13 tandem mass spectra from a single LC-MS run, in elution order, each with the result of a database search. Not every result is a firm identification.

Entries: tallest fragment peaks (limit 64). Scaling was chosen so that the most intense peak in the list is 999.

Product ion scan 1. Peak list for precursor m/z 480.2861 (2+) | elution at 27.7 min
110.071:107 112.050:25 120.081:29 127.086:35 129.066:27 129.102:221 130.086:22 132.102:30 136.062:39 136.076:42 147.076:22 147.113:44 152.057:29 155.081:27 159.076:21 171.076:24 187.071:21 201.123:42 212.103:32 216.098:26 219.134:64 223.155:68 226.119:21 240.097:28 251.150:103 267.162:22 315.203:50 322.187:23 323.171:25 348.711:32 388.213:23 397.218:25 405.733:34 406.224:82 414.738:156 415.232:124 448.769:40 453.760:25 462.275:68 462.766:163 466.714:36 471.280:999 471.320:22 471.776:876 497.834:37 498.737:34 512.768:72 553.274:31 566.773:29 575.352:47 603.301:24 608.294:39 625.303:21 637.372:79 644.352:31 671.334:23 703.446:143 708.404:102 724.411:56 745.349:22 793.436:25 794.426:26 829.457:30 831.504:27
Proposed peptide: QQKRLSSL
Confidence in the match: 0.75
Other contenders: QQKLRSSL (confidence 0.15)
Fragment annotation, taking the likeliest candidate: 471.280 precursor-H2O++, 471.776 precursor-NH3++, 414.738 b7++, 703.446 y6+, 406.224 b7-NH3++, 637.372 b5-NH3+, 219.134 y2+, 724.411 b6-NH3+, 575.352 y5+, 201.123 y2-H2O+, 405.733 b7-H2O++, 132.102 y1+, 240.097 b2-NH3+, 831.504 y7+
Apparently also in the isolation window: HLAPPQPAK (2+, m/z 479.78): 147.113 y1+, 251.150 b2+, 315.203 y3+, 322.187 b3+, 644.352 b6+, 708.404 y7+

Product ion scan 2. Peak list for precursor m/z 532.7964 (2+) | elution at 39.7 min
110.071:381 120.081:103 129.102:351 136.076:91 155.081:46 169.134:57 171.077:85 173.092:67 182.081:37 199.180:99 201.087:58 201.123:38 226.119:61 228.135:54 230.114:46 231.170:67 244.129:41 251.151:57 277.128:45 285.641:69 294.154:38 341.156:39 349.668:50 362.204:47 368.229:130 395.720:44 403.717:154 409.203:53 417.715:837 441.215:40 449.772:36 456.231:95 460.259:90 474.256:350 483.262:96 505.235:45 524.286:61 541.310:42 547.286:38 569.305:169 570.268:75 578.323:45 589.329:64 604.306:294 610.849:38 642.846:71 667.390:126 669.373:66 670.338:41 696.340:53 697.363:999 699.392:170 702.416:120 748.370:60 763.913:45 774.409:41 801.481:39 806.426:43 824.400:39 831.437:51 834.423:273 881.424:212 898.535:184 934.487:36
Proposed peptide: RESPVQHLV
Confidence in the match: 0.75
Other contenders: none of these (confidence 0.25)
Fragment annotation: 697.363 b6+, 417.715 b7++, 110.071 imm. H, 474.256 b8++, 834.423 b7+, 569.305 b5+, 368.229 y3+, 231.170 y2+, 669.373 a6+, 524.286 precursor-NH3++, 251.151 int. HL, 228.135 int. VQ, 409.203 b7-NH3++, 806.426 a7+, 541.310 a5+

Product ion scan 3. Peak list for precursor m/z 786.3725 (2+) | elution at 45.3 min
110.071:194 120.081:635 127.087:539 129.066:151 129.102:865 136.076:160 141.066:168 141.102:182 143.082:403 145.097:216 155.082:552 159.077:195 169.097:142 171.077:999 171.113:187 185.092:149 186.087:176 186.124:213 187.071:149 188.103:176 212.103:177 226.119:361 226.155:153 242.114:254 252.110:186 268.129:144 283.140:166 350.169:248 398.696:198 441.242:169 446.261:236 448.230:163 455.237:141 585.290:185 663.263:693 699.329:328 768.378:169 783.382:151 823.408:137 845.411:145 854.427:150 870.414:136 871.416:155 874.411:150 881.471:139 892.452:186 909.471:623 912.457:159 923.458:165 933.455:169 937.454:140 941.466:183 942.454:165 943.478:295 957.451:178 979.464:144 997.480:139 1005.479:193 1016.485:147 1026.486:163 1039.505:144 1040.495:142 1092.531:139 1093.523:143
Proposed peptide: none found

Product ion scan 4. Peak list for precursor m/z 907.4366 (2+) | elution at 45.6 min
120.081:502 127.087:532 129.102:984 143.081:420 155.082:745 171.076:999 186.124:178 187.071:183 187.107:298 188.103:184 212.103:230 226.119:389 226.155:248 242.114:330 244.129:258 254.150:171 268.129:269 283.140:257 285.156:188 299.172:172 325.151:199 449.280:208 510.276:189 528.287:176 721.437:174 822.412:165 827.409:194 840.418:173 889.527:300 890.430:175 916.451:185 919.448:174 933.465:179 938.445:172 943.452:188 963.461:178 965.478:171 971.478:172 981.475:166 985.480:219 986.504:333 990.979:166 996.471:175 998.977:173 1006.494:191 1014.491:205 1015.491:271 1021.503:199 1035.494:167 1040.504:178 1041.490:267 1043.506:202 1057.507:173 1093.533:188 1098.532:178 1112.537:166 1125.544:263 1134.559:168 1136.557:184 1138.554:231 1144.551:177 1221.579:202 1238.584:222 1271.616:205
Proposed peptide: no peptide assigned

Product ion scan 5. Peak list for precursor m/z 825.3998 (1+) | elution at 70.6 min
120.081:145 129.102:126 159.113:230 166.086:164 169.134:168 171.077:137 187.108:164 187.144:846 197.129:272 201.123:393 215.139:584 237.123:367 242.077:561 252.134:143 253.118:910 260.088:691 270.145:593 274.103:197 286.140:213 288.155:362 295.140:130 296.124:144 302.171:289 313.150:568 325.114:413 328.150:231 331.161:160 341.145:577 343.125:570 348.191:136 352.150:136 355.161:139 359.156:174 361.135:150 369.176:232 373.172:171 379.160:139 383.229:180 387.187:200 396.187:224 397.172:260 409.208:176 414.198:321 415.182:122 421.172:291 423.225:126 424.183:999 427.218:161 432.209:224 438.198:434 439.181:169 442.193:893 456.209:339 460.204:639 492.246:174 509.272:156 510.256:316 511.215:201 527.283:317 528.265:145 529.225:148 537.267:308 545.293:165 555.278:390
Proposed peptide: GDSVTISF
Confidence in the match: 0.90
Precursor mass error: +1.1 ppm
Explained intensity: 32%
Bonds covered: 5 of 7
Fragment annotation: 253.118 y2+, 442.193 b5-H2O+, 260.088 b3+, 460.204 b5+, 270.145 int. SVT-H2O, 341.145 b4-H2O+, 555.278 b6-H2O+, 288.155 int. SVT, 302.171 int. TIS, 432.209 a5+, 359.156 b4+, 166.086 y1+, 331.161 a4+, 120.081 imm. F, 348.191 y3-H2O+

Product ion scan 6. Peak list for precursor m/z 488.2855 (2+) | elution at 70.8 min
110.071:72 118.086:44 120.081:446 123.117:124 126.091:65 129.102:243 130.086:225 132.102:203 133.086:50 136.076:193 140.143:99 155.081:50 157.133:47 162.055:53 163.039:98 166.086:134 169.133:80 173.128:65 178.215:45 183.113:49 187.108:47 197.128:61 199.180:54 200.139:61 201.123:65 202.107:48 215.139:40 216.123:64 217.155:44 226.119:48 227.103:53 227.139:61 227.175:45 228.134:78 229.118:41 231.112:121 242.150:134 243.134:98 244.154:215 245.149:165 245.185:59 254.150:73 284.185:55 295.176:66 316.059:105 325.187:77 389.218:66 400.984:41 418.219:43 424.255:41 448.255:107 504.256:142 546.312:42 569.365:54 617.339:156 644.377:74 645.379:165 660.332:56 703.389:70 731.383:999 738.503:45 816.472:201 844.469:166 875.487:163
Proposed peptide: TLAHPPNIL
Confidence in the match: 0.65
Other contenders: none of these (confidence 0.35)
Fragment annotation: 731.383 b7+, 132.102 y1+, 816.472 a8+, 844.469 b8+, 617.339 b6+, 325.187 int. PNI, 110.071 imm. H, 703.389 a7+, 197.128 b2-H2O+, 245.185 y2+, 227.175 y2-H2O+, 215.139 b2+

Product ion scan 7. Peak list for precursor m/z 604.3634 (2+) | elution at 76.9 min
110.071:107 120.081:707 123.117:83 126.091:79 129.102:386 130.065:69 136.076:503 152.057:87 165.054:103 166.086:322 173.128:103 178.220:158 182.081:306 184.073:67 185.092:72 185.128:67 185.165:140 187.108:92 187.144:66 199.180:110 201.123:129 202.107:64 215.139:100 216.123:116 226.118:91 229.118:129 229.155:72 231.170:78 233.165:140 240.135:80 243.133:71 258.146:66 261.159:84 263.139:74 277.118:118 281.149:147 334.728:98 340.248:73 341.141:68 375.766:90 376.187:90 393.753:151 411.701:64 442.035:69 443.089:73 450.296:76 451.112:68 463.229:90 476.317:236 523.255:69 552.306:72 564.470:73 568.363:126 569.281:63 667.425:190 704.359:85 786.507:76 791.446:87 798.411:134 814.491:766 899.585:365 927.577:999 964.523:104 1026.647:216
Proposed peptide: VLRGQIFIVY
Confidence in the match: 0.90
Precursor mass error: -0.2 ppm
Explained intensity: 47%
Bonds covered: 4 of 9
Fragment annotation: 927.577 b8+, 814.491 b7+, 120.081 imm. F, 136.076 imm. Y, 899.585 a8+, 182.081 y1+, 1026.647 b9+, 667.425 b6+, 281.149 y2+, 233.165 int. IF-CO, 185.165 a2+, 261.159 int. IF, 263.139 y2-H2O+

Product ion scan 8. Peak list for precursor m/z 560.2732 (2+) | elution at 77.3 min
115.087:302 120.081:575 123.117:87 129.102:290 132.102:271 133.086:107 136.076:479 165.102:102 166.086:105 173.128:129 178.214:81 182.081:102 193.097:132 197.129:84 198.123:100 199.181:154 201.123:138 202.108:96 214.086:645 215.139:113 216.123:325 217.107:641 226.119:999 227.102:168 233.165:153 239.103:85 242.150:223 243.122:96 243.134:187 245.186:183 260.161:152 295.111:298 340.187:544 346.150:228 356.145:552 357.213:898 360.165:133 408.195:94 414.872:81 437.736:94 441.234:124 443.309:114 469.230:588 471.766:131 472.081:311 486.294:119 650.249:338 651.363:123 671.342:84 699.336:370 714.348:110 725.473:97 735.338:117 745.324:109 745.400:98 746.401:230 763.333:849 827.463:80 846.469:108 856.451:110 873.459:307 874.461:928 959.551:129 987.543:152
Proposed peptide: FM[Oxidation]PEELPQL
Confidence in the match: 0.95
Precursor mass error: +0.0 ppm
Explained intensity: 38%
Bonds covered: 5 of 8
Fragment annotation: 357.213 y3+, 763.333 b6+, 469.230 int. PEEL, 120.081 imm. F, 356.145 int. PEE, 340.187 y3-NH3+, 699.336 b6-CH4SO+, 650.249 b5+, 295.111 b2+, 132.102 y1+, 242.150 y2-H2O+, 243.134 y2-NH3+, 260.161 y2+, 735.338 a6+, 745.324 b6-H2O+

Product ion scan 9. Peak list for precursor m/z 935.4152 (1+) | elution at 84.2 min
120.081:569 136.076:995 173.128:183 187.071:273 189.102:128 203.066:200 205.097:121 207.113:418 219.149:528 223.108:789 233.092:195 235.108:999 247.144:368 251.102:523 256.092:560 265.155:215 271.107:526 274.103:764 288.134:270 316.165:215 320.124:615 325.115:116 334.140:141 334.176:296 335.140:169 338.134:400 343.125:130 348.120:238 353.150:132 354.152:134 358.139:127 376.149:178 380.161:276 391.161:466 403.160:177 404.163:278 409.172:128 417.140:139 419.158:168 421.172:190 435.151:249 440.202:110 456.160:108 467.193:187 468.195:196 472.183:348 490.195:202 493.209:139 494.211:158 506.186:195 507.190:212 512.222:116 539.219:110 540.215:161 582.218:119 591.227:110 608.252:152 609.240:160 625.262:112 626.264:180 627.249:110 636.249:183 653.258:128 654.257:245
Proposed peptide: ADSYSFVF
Confidence in the match: 0.75
Other contenders: none of these (confidence 0.25)
Fragment annotation: 136.076 imm. Y, 274.103 b3+, 120.081 imm. F, 247.144 y2-H2O+, 187.071 b2+, 265.155 y2+, 506.186 b5-H2O+, 419.158 b4-H2O+, 653.258 b6-H2O+

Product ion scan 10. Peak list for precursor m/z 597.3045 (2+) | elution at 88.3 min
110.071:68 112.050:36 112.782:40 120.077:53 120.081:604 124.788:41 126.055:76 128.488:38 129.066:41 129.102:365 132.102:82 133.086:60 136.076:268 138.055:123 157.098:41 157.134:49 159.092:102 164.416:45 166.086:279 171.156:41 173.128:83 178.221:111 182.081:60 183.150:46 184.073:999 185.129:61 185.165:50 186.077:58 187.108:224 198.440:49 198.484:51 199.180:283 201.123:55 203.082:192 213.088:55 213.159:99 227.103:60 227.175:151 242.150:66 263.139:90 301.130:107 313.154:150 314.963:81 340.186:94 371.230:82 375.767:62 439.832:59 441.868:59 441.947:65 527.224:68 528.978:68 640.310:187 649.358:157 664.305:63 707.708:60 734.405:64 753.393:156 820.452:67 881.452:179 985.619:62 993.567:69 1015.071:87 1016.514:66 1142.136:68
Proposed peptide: YHPEILQFF
Confidence in the match: 0.95
Precursor mass error: +2.3 ppm
Explained intensity: 29%
Bonds covered: 6 of 8
Fragment annotation: 120.081 imm. F, 166.086 y1+, 136.076 imm. Y, 640.310 b5+, 881.452 b7+, 753.393 b6+, 313.154 y2+, 301.130 b2+, 340.186 int. PEI, 527.224 b4+, 110.071 imm. H

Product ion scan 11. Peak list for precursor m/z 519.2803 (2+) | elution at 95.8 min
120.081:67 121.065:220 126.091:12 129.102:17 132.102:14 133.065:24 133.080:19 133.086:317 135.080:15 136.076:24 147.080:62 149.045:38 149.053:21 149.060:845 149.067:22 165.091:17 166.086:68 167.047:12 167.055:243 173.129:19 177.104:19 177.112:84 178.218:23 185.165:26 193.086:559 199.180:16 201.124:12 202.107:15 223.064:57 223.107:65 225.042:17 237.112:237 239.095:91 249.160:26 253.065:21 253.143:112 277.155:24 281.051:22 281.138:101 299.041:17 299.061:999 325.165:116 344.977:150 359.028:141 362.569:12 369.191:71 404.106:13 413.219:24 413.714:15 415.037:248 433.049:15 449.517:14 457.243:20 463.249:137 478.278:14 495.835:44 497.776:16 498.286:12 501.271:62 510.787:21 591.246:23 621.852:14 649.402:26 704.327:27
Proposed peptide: no confident match

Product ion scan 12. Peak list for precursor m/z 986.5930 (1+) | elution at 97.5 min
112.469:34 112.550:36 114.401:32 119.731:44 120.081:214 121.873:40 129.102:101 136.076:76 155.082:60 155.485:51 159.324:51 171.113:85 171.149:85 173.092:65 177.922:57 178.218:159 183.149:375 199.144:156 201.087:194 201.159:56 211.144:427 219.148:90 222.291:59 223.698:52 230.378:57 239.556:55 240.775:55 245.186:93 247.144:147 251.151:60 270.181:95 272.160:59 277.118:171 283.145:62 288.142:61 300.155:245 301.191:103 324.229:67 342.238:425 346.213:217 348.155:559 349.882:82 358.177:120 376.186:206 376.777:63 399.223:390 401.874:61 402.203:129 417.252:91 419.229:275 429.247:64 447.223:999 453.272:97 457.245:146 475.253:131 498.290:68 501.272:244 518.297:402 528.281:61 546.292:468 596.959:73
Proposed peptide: VVAEFVPLI
Confidence in the match: 0.90
Precursor mass error: +0.9 ppm
Explained intensity: 49%
Bonds covered: 6 of 8
Fragment annotation: 447.223 int. VAEF, 348.155 int. AEF, 546.292 b5+, 342.238 y3+, 518.297 a5+, 399.223 b4+, 300.155 int. VAE, 120.081 imm. F, 376.186 int. EFV, 199.144 b2+, 358.177 int. EFV-H2O, 270.181 b3+, 245.186 y2+, 171.149 a2+, 324.229 y3-H2O+, 528.281 b5-H2O+

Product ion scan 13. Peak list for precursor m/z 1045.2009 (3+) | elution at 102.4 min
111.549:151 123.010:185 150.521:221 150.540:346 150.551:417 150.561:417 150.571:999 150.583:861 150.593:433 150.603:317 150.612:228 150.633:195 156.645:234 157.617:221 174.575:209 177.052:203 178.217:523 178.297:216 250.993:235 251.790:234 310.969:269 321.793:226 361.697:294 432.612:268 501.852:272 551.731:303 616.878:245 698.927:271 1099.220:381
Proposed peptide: no reliable match

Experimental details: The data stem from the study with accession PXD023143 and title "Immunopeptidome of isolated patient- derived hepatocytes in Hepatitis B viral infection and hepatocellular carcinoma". The sample material stems from Homo sapiens. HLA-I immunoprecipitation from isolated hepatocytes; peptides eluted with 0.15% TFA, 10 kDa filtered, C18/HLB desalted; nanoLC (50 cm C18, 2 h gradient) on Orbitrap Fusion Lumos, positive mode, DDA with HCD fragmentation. Recorded for this sample: extract: HLA-I bound peptides (immunoprecipitation). The peptides went into the measurement without being digested by a protease. How were the spectra acquired? On Orbitrap Fusion Lumos, using HCD.